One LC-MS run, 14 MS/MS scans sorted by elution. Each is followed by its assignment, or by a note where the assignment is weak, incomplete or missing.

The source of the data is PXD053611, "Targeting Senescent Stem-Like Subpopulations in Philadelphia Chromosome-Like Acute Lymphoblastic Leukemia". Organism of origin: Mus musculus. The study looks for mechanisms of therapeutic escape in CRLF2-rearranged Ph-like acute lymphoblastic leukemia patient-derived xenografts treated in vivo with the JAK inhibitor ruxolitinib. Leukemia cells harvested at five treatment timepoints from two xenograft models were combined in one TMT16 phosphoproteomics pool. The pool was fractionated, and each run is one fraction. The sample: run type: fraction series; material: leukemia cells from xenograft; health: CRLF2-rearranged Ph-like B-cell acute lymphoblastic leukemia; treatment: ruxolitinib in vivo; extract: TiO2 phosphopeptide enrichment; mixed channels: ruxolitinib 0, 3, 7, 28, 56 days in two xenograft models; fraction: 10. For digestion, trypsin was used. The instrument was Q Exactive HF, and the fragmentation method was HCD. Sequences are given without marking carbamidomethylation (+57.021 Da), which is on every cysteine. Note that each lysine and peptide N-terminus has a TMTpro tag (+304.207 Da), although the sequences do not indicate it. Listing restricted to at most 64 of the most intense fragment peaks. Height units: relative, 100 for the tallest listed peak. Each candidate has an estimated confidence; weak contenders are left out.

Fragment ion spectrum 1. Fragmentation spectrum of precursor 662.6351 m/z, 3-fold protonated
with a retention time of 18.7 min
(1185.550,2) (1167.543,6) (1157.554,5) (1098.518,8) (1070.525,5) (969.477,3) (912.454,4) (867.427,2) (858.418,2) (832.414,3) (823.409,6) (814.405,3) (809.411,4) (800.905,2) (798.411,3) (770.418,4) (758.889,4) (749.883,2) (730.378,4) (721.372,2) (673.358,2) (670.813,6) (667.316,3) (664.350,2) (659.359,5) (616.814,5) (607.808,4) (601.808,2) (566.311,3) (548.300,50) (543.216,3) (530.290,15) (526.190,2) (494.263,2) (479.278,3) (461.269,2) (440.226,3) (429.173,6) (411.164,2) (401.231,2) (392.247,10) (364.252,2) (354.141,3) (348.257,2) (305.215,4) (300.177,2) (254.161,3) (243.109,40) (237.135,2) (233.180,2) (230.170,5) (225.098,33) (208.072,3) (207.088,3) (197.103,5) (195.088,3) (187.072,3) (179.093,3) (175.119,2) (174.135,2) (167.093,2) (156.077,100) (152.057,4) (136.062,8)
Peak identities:
m/z 156.077: y1
m/z 548.300: b3-H3PO4
m/z 243.109: y2
m/z 225.098: y2-H2O
m/z 392.247: b1
m/z 670.813: y13^2
m/z 429.173: y4
m/z 823.409: b14-H3PO4^2
m/z 616.814: b10-H3PO4^2
m/z 758.889: b13-H3PO4^2
m/z 305.215: intact tag
m/z 730.378: b12-H3PO4^2
m/z 440.226: internal PRGE
m/z 187.072: internal GE
m/z 354.141: y3-H2O
m/z 254.161: internal PR
m/z 543.216: y5
m/z 479.278: b2
m/z 411.164: y4-H2O
m/z 494.263: b7-H3PO4^2
m/z 461.269: b2-H2O
m/z 526.190: y5-NH3
m/z 401.231: b5-H3PO4^2
m/z 673.358: b11-H3PO4^2
m/z 364.252: a1
Leading candidate: SSS[+79.9663]PRGEASSLNGESH
Estimated confidence: very high, 98%
Bonds covered: 7 of 15
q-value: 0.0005
Neutral mass: 1984.883 Da

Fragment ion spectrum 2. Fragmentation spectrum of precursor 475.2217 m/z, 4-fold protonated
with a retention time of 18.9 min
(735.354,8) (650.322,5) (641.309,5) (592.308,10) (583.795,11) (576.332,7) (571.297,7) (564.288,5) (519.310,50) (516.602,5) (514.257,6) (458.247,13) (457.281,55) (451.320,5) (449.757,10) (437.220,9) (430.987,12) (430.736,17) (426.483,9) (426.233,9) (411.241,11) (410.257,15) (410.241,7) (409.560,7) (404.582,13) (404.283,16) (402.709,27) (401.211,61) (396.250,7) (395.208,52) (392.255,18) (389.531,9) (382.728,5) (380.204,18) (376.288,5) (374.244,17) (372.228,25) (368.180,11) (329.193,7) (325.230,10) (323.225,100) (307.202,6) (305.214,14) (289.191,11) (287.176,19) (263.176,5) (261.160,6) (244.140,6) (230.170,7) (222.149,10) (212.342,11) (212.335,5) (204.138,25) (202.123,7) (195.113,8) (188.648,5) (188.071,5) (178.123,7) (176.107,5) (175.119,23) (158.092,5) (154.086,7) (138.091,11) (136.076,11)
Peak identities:
m/z 519.310: b2
m/z 402.709: y7-H3PO4^2
m/z 175.119: y1
m/z 404.283: b1
m/z 305.214: intact tag
m/z 458.247: y4-NH3
m/z 136.076: immonium Y
m/z 449.757: b6-H3PO4^2
m/z 576.332: b3
m/z 244.140: y2-H2O
m/z 376.288: a1
m/z 158.092: y1-NH3
Leading candidate: VDGPRS[+79.9663]PS[+79.9663]YGRSR
Estimated confidence: low, 45%
Alternatives: VDGPRS[+79.9663]PSYGRS[+79.9663]R [low, 40%]; none of these [very low, 15%]
Neutral mass: 1896.858 Da

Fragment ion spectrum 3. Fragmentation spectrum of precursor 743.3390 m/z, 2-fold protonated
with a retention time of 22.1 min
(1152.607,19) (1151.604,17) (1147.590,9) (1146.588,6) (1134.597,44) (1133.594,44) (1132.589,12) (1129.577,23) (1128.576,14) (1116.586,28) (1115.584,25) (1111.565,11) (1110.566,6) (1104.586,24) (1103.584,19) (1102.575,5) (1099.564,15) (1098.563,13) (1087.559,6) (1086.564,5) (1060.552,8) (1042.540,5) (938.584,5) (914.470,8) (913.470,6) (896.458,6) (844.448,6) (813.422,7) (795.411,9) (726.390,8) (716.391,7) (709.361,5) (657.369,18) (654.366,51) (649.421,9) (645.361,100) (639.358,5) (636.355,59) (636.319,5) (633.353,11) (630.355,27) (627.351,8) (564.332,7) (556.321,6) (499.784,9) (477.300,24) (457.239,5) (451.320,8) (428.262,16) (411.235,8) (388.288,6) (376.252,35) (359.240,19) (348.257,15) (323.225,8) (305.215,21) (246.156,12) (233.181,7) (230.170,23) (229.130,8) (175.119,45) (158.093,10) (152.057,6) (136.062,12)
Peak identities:
m/z 175.119: y1
m/z 376.252: b1
m/z 477.300: b2
m/z 305.215: intact tag
m/z 359.240: y3
m/z 657.369: y6-H3PO4
m/z 428.262: y4-H3PO4
m/z 348.257: a1
m/z 246.156: y2
m/z 633.353: b4-H3PO4
m/z 158.093: y1-NH3
m/z 229.130: y2-NH3
m/z 564.332: b3
m/z 556.321: y5-H3PO4
Leading candidate: ATSS[+79.9663]TQS[+79.9663]LAR
Estimated confidence: high, 95%
Bonds covered: 6 of 9
Neutral mass: 1484.663 Da

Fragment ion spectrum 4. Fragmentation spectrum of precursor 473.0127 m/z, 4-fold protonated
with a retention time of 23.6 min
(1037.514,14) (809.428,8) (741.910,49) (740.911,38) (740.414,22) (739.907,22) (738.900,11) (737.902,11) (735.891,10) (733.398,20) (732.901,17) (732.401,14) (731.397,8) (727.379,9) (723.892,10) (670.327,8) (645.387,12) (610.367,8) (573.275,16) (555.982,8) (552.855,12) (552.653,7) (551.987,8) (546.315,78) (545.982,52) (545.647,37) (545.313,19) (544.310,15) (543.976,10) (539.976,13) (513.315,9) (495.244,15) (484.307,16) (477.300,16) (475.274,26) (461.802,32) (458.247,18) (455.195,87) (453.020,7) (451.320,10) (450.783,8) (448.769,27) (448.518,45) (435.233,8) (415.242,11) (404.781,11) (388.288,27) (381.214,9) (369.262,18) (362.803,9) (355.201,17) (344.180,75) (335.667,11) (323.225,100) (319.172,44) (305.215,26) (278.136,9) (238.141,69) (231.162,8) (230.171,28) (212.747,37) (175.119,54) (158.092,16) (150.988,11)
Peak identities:
m/z 344.180: y6^2
m/z 238.141: y4^2
m/z 175.119: y1
m/z 448.518: precursor-H3PO4^4
m/z 319.172: y3
m/z 461.802: b3^2
m/z 448.769: precursor-H3PO4^4 13C
m/z 305.215: intact tag
m/z 475.274: y4
m/z 369.262: b1^2
m/z 458.247: y4-NH3
m/z 158.092: y1-NH3
m/z 573.275: y5-NH3
m/z 552.855: b5-H3PO4^2
m/z 404.781: b2^2
m/z 335.667: y6-NH3^2
m/z 670.327: y6-NH3
m/z 435.233: y8-H3PO4^2
Leading candidate: KANLS[+79.9663]PDRGSR
Estimated confidence: very high, 99%
Bonds covered: 7 of 10
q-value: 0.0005
Neutral mass: 1888.022 Da

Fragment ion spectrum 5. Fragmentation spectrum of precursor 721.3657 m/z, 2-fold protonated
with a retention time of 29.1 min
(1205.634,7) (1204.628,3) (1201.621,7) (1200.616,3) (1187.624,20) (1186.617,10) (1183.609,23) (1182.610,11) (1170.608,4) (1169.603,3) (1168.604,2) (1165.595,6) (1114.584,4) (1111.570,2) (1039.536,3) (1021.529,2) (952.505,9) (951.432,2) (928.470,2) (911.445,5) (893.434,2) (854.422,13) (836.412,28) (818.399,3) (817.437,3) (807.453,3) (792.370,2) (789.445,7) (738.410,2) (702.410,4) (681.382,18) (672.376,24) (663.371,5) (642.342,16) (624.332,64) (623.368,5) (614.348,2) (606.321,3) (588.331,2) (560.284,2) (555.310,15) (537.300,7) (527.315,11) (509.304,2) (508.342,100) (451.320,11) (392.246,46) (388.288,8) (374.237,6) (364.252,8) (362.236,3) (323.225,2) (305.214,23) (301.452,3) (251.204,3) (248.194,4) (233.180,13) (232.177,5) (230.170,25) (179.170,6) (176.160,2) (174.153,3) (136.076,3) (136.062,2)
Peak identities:
m/z 508.342: y2
m/z 624.332: b3-H3PO4
m/z 392.246: b1
m/z 836.412: b5-H3PO4
m/z 672.376: precursor-H3PO4^2
m/z 305.214: intact tag
m/z 555.310: b2
m/z 527.315: a2
m/z 451.320: y1
m/z 952.505: y6-H3PO4
m/z 364.252: a1
m/z 789.445: y5-H3PO4
m/z 537.300: b2-H2O
m/z 623.368: y3
m/z 702.410: y4-H2O
m/z 136.076: immonium Y
m/z 893.434: b6-H3PO4
Leading candidate: SYS[+79.9663]PDGK
Estimated confidence: very high, 99%
Bonds covered: 5 of 6
Neutral mass: 1440.717 Da

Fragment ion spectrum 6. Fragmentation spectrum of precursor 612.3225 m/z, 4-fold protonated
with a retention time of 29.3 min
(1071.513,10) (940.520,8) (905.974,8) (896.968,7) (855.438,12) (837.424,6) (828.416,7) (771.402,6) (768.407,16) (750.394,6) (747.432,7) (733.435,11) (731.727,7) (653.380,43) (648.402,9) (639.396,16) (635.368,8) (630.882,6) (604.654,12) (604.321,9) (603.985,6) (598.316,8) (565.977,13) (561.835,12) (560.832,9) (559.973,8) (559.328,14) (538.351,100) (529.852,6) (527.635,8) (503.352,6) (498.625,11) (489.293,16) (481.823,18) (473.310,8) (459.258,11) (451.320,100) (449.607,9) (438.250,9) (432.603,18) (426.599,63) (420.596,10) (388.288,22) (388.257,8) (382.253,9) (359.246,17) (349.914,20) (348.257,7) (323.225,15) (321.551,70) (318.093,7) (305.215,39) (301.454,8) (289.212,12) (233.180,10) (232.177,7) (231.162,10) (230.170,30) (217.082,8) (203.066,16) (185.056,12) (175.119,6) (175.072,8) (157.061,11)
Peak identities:
m/z 538.351: y2
m/z 451.320: y1
m/z 653.380: y3
m/z 305.215: intact tag
m/z 481.823: b3-H3PO4^2
m/z 768.407: y4
m/z 639.396: b6-H3PO4^2
m/z 855.438: y5
m/z 459.258: b6^3
m/z 1071.513: y7
m/z 231.162: b1^2
m/z 905.974: b11-H3PO4^2
m/z 635.368: y3-H2O
m/z 318.093: internal SDD
m/z 747.432: b8-H3PO4^2
m/z 837.424: y5-H2O
m/z 750.394: y4-H2O
Leading candidate: RKS[+79.9663]LSDSESDDSK
Estimated confidence: high, 90%
Alternatives: RKSLS[+79.9663]DSESDDSK [very low, 5%]
Bonds covered: 7 of 12
Neutral mass: 2445.261 Da

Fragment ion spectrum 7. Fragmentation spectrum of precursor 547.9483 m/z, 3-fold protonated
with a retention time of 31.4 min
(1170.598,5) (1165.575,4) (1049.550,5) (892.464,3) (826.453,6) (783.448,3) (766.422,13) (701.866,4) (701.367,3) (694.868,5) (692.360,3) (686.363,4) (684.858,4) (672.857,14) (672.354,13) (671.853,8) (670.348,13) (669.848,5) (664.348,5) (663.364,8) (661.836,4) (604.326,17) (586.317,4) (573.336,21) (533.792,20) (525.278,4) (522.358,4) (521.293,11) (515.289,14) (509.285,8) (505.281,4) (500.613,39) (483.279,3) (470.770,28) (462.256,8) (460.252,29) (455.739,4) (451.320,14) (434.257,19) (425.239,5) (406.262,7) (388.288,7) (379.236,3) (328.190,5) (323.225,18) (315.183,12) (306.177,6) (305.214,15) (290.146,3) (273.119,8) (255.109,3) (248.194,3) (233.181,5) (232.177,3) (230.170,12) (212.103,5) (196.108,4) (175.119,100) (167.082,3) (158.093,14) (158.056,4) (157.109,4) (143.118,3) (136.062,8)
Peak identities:
m/z 175.119: y1
m/z 460.252: y4
m/z 470.770: y8^2
m/z 573.336: y5
m/z 434.257: b1
m/z 604.326: b3-H3PO4
m/z 305.214: intact tag
m/z 158.093: y1-NH3
m/z 515.289: precursor-H3PO4^3
m/z 462.256: y8-NH3^2
m/z 273.119: y2-NH3
m/z 406.262: a1
m/z 826.453: y7-NH3
m/z 212.103: internal PN
m/z 157.109: y1-H2O
m/z 505.281: y9-H3PO4^2
m/z 290.146: y2
Leading candidate: ETS[+79.9663]PNRIGLDR
Estimated confidence: high, 95%
Bonds covered: 6 of 10
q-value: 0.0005
Neutral mass: 1640.823 Da

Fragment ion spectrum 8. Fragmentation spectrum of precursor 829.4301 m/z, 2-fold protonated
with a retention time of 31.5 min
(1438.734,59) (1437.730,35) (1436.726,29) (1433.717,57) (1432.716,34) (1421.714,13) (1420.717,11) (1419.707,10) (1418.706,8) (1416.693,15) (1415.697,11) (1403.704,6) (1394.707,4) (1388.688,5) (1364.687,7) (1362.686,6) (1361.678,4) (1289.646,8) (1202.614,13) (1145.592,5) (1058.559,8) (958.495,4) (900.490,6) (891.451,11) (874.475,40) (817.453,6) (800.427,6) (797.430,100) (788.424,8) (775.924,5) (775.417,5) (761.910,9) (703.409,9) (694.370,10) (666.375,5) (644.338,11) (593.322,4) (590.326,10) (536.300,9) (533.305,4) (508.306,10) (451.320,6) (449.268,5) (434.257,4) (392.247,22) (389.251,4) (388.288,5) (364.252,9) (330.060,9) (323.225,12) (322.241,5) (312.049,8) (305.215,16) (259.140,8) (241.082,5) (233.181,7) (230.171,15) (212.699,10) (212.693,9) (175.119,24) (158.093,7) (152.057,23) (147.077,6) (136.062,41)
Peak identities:
m/z 797.430: precursor-CH4SO^2
m/z 175.119: y1
m/z 392.247: b1
m/z 305.215: intact tag
m/z 1202.614: y13-CH4SO
m/z 891.451: b7-CH4SO
m/z 590.326: y6
m/z 694.370: b5
m/z 508.306: a3
m/z 703.409: y7
m/z 364.252: a1
m/z 536.300: b3
m/z 259.140: y2-NH3
m/z 1058.559: y11-CH4SO
m/z 158.093: y1-NH3
m/z 1364.687: b12-H2O
m/z 900.490: y9-CH4SO
m/z 800.427: y8-NH3
m/z 817.453: y8
m/z 1145.592: y12-CH4SO
m/z 666.375: a5
m/z 449.268: b2
m/z 389.251: y3
m/z 593.322: b4
m/z 533.305: y5
Leading candidate: SGSGTM[+15.9949]NLGGSLTR
Estimated confidence: very high, 99%
Bonds covered: 11 of 13
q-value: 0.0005
Neutral mass: 1656.846 Da

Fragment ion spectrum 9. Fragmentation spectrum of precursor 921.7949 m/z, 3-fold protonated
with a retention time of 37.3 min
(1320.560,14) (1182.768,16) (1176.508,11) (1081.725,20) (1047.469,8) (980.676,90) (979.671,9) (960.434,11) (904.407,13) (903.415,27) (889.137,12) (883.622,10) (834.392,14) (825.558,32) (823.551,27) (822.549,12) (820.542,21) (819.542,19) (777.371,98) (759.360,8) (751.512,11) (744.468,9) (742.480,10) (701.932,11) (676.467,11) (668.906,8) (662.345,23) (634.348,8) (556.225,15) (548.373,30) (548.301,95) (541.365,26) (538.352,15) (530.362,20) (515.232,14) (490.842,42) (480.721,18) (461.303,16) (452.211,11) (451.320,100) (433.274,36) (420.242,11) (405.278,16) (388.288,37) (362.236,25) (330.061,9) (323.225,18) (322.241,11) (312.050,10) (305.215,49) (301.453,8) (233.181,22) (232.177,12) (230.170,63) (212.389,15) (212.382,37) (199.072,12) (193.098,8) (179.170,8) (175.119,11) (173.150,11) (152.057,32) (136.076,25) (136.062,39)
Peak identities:
m/z 451.320: y1
m/z 777.371: b5
m/z 548.301: b3
m/z 980.676: y3
m/z 305.215: intact tag
m/z 490.842: y3^2
m/z 433.274: b2
m/z 903.415: b7-H3PO4
m/z 541.365: y4^2
m/z 362.236: b1
m/z 136.076: immonium Y
m/z 662.345: b4
m/z 530.362: internal PK
m/z 1081.725: y4
m/z 405.278: a2
m/z 1182.768: y5
m/z 1320.560: b12-H3PO4
m/z 834.392: b6
m/z 889.137: precursor-H3PO4^3
m/z 701.932: y7^2
m/z 1176.508: b10-H3PO4
m/z 960.434: b8-H3PO4
m/z 883.622: y2
m/z 759.360: b5-H2O
m/z 1047.469: b9-H3PO4
m/z 634.348: a4
Leading candidate: GADNDGS[+79.9663]GSESGYTTPKK
Estimated confidence: high, 95%
Bonds covered: 12 of 17
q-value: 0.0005
Neutral mass: 2762.363 Da

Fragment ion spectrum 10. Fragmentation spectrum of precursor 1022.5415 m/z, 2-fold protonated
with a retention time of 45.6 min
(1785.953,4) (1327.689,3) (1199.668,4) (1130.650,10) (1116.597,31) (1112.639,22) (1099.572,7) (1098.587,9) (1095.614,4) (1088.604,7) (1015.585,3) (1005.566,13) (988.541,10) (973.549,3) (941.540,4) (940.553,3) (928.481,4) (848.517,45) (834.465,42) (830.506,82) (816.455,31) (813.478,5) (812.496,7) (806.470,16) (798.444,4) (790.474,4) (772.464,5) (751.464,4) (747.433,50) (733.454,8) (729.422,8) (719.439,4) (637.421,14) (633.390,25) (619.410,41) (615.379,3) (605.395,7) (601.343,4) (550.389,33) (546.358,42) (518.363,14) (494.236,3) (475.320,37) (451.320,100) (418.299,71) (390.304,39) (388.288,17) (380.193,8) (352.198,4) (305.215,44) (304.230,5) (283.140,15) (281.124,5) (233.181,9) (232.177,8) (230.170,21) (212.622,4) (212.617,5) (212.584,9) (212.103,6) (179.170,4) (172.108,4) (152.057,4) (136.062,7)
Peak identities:
m/z 451.320: y1
m/z 830.506: y5-H3PO4
m/z 418.299: b1
m/z 747.433: b5
m/z 305.215: intact tag
m/z 546.358: b3
m/z 834.465: b6
m/z 619.410: y3-H3PO4
m/z 390.304: a1
m/z 475.320: b2
m/z 550.389: y2
m/z 1116.597: b9
m/z 816.455: b6-H2O
m/z 633.390: b4
m/z 1112.639: y8-H3PO4
m/z 806.470: a6
m/z 283.140: internal PGQ
m/z 518.363: a3
m/z 988.541: b8
m/z 1098.587: b9-H2O
m/z 729.422: b5-H2O
m/z 733.454: y4-H3PO4
m/z 380.193: internal PGQP
m/z 1088.604: a9
m/z 1099.572: b9-NH3
m/z 605.395: a4
m/z 212.103: internal PN
m/z 719.439: a5
m/z 1199.668: y9-H3PO4
m/z 928.481: y5
m/z 1015.585: y7-H3PO4
m/z 973.549: precursor-H3PO4^2
m/z 615.379: b4-H2O
m/z 1327.689: b11
m/z 494.236: internal PGQPN
Leading candidate: LGASNSPGQPNS[+79.9663]VK
Estimated confidence: very high, 99%
Bonds covered: 11 of 13
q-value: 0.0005
Neutral mass: 2043.068 Da

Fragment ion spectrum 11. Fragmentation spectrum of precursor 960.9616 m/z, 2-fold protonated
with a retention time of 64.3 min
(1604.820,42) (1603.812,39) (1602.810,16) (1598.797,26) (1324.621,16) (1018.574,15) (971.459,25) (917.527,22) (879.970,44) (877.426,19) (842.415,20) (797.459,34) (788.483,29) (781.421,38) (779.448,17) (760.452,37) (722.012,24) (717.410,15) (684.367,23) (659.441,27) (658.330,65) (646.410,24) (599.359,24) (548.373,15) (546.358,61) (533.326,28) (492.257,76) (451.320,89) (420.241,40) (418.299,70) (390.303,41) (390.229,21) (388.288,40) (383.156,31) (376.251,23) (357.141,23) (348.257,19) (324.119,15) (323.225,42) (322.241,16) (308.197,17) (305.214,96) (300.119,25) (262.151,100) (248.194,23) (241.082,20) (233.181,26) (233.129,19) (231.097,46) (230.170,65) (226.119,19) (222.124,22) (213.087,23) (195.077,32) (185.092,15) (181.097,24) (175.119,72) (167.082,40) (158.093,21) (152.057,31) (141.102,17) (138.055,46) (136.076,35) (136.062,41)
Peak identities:
m/z 305.214: intact tag
m/z 492.257: y4
m/z 175.119: y1
m/z 418.299: b1
m/z 658.330: y6-H3PO4
m/z 546.358: b2
m/z 390.303: a1
m/z 136.076: immonium Y
m/z 788.483: b4
m/z 659.441: b3
m/z 917.527: b5
m/z 158.093: y1-NH3
m/z 1018.574: b6
Leading candidate: LQLEETM[+15.9949]PS[+79.9663]PYGR
Estimated confidence: very high, 99%
Bonds covered: 8 of 12
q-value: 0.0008
Neutral mass: 1919.909 Da

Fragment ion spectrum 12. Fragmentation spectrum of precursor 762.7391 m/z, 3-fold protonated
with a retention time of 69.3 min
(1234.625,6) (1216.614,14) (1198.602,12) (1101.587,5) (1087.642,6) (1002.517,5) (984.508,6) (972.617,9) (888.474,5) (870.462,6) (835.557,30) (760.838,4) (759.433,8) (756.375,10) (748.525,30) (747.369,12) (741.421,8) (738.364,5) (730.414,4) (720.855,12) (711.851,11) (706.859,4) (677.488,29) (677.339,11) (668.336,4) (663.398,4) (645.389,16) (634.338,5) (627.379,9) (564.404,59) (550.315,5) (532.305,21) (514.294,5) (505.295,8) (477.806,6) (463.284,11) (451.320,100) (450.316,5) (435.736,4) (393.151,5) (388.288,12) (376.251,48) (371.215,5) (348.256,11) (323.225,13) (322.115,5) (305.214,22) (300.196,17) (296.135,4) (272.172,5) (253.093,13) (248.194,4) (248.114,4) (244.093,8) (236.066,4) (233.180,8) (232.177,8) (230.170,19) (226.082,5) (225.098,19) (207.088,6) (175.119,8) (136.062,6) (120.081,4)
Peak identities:
m/z 451.320: y1
m/z 564.404: y2
m/z 376.251: b1
m/z 748.525: y4
m/z 835.557: y5
m/z 677.488: y3
m/z 305.214: intact tag
m/z 532.305: b3-H3PO4
m/z 225.098: internal HS
m/z 645.389: b4-H3PO4
m/z 1216.614: b9-H3PO4
m/z 253.093: internal DH
m/z 720.855: b11-H3PO4^2
m/z 677.339: b10-H3PO4^2
m/z 463.284: b2
m/z 348.256: a1
m/z 756.375: b12-H3PO4^2
m/z 972.617: y6
m/z 244.093: internal NE
m/z 759.433: b5-H3PO4
m/z 207.088: internal HS-H2O
m/z 1087.642: y7
m/z 477.806: y6-H2O^2
m/z 888.474: b6-H3PO4
m/z 1101.587: b8-H3PO4
m/z 1002.517: b7-H3PO4
m/z 226.082: internal NE-H2O
m/z 296.135: internal HSA
m/z 760.838: b11-H2O^2
Leading candidate: ASS[+79.9663]LNENVDHSALLK
Estimated confidence: very high, 98%
Bonds covered: 9 of 14
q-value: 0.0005
Neutral mass: 2285.195 Da

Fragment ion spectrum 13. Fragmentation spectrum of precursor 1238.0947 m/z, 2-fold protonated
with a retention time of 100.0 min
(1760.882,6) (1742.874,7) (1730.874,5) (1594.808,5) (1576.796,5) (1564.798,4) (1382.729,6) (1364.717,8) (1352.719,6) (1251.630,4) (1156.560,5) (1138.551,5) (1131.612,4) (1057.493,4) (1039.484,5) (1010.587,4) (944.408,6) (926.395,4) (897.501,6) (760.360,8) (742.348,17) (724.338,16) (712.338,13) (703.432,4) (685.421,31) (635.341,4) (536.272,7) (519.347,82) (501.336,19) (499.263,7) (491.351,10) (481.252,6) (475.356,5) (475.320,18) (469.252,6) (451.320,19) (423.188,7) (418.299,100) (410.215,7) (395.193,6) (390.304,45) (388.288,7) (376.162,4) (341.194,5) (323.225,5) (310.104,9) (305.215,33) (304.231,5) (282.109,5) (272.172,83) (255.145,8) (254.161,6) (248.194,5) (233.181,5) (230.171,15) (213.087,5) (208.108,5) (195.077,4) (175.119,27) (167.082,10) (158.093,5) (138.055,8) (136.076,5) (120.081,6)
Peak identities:
m/z 418.299: b1
m/z 272.172: y2
m/z 519.347: b2
m/z 390.304: a1
m/z 305.215: intact tag
m/z 685.421: b4-H3PO4
m/z 175.119: y1
m/z 501.336: b2-H2O
m/z 742.348: y7-H3PO4
m/z 491.351: a2
m/z 255.145: y2-NH3
m/z 499.263: y5-H3PO4
m/z 1382.729: y13-H3PO4
m/z 897.501: b6-H3PO4
m/z 944.408: y9-H3PO4
m/z 254.161: y2-H2O
m/z 213.087: internal PD
m/z 158.093: y1-NH3
m/z 1156.560: y11-H3PO4
m/z 1594.808: y15-H3PO4
m/z 341.194: y3-H3PO4
m/z 1057.493: y10-H3PO4
m/z 1010.587: b7-H3PO4
Leading candidate: LTPS[+79.9663]PDIIVLSDNEASS[+79.9663]PR
Estimated confidence: very high, 98%
Bonds covered: 4 of 18
Neutral mass: 2474.175 Da

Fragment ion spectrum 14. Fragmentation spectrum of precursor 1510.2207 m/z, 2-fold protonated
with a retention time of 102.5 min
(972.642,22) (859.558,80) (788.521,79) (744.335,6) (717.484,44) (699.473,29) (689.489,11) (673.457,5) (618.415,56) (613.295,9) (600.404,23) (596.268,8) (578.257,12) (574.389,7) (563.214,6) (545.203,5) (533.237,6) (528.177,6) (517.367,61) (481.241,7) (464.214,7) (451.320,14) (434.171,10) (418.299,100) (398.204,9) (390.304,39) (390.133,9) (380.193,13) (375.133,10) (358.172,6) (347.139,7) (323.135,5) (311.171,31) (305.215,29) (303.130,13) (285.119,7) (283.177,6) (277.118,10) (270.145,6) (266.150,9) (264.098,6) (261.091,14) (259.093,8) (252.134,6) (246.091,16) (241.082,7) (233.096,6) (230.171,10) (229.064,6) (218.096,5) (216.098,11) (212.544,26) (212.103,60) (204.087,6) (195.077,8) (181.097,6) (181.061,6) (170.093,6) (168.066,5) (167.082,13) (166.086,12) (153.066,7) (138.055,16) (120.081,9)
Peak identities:
m/z 418.299: b1
m/z 859.558: b6
m/z 788.521: b5
m/z 517.367: b2
m/z 212.103: internal NP
m/z 618.415: b3
m/z 717.484: b4
m/z 390.304: a1
m/z 311.171: internal PNV
m/z 305.215: intact tag
m/z 699.473: b4-H2O
m/z 600.404: b3-H2O
m/z 972.642: b7
m/z 246.091: internal NM
m/z 261.091: internal ME
m/z 303.130: internal STN
m/z 166.086: y1
m/z 216.098: internal SQ
m/z 689.489: a4
m/z 375.133: internal NME
m/z 277.118: y2-H2O
m/z 434.171: internal STNM
m/z 120.081: immonium F
m/z 398.204: internal PNVS
m/z 390.133: internal MEE
m/z 613.295: internal PNVSTN
m/z 259.093: internal EE
m/z 347.139: internal TNM
m/z 285.119: internal STN-H2O
m/z 241.082: internal EE-H2O
m/z 233.096: internal ME-CO
m/z 218.096: internal NM-CO
Leading candidate: IVTVAAISQDSNPAT[+79.9663]PNVSTNMEEF
Estimated confidence: moderate, 75%
Alternatives: IVTVAAISQDSNPATPNVS[+79.9663]TNMEEF [very low, 5%]; none of these [very low, 20%]
Neutral mass: 3018.427 Da